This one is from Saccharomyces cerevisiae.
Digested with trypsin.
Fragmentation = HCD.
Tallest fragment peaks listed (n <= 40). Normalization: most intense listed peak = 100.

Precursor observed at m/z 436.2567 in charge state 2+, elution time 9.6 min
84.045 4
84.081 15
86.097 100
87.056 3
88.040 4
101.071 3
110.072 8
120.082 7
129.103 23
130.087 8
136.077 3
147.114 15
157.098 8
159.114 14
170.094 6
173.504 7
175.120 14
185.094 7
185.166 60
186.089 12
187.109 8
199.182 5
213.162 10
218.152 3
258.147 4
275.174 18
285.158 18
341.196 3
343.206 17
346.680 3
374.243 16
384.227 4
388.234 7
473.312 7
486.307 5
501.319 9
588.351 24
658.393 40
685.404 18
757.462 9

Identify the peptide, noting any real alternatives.
VSPSLVNR, 0.99

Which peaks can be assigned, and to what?
86.097: imm. L/I
87.056: imm. N
159.114: a2
175.120: y1
187.109: b2
343.206: y6²⁺
388.234: y3
501.319: y4
588.351: y5
685.404: y6

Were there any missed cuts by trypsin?
Missed cleavages: none.

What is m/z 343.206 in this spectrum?
For m/z 343.206, the assignment is y6²⁺: the last 6 residues (PSLVNR), charge 2+.

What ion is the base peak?
mz=86.097; ion=imm. L/I; description=the immonium ion of leucine or isoleucine

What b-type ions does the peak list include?
b2.